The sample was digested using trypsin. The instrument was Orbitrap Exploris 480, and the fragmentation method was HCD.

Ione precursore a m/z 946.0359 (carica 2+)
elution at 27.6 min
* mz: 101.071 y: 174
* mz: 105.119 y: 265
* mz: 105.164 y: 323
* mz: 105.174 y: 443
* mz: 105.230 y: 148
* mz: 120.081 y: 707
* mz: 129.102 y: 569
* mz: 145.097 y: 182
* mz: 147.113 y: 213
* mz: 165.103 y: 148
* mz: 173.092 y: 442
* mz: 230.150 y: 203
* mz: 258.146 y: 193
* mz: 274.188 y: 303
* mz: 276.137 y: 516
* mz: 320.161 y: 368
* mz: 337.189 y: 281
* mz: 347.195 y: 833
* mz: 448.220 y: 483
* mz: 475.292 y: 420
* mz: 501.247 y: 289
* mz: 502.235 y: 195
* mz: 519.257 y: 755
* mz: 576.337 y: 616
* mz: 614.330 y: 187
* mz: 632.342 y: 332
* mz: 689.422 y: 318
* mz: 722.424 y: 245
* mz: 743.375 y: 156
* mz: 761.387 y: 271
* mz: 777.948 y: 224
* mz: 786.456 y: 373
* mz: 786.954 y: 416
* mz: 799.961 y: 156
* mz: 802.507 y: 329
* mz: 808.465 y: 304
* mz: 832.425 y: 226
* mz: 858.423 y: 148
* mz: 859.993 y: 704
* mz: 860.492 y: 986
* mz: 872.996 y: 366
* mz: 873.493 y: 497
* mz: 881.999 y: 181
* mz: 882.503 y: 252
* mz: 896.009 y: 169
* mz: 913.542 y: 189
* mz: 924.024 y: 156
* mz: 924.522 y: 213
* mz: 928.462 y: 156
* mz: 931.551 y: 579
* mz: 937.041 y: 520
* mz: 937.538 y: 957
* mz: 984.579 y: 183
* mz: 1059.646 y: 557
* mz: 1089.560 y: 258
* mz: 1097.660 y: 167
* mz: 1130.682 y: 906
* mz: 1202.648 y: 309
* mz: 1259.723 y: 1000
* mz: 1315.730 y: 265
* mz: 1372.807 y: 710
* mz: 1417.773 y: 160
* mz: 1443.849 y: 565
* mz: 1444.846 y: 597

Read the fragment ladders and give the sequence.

Precursor m/z 946.0359 at 2+ works out to 1890.057 Da neutral mass.

The y ladder begins at 19.018 (water plus a proton) and is read from the C-terminus:
y1 147.113: +128.095 = K
y3 347.195: +200.082 = a gap, perhaps A + E
y4 475.292: +128.097 = K
y5 576.337: +101.045 = T
y6 689.422: +113.085 = L/I
y7 802.507: +113.085 = L/I
y8 931.551: +129.044 = E
y9 1059.646: +128.095 = K
y10 1130.682: +71.036 = A
y11 1259.723: +129.041 = E
y12 1372.807: +113.084 = L/I
y13 1443.849: +71.042 = A
Difference between MH+ and the last y ion: 447.22 = a gap (residues unknown)

b ions read from the N-terminal end; the starting point is a proton (1.007):
b2 173.092: +172.085 = a gap, perhaps A + T
b3 320.161: +147.069 = F
b4 448.220: +128.059 = Q
b5 519.257: +71.037 = A
b6 632.342: +113.085 = L/I
b7 761.387: +129.045 = E
b8 832.425: +71.038 = A
b10 1089.560: +257.135 = a gap, perhaps A + W, or E + K, or R + T
b11 1202.648: +113.088 = L/I
b12 1315.730: +113.082 = L/I

These steps get as far as {172.085}FQALEAKELLTK{200.082}K, leaving the gaps open. L is written for L/I.

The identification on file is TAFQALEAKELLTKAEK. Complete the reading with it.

172.085: TA, 172.085 by calculation
200.082: AE, 200.080 by calculation
Peptide mass: 1890.046 Da (calculated).

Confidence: confident
Labelled peaks:
* 101.071 = immonium Q
* 120.081 = immonium F
* 129.102 = y1-18
* 145.097 = a2
* 147.113 = y1
* 173.092 = b2
* 230.150 = int. TK
* 258.146 = y2-18
* 276.137 = int. FQ
* 320.161 = b3
* 347.195 = y3
* 448.220 = b4
* 475.292 = y4
* 501.247 = b5-18
* 502.235 = b5-17
* 519.257 = b5
* 576.337 = y5
* 614.330 = b6-18
* 632.342 = b6
* 689.422 = y6
* 722.424 = y13^2
* 743.375 = b7-18
* 761.387 = b7
* 777.948 = y14-17^2
* 786.456 = y14^2
* 786.954 = y14^2+i
* 802.507 = y7
* 808.465 = b15^2
* 832.425 = b8
* 859.993 = y15^2
* 860.492 = y15^2+i
* 913.542 = y8-18
* 931.551 = y8
* 1059.646 = y9
* 1089.560 = b10
* 1130.682 = y10
* 1202.648 = b11
* 1259.723 = y11
* 1315.730 = b12
* 1372.807 = y12
* 1443.849 = y13
* 1444.846 = y13+i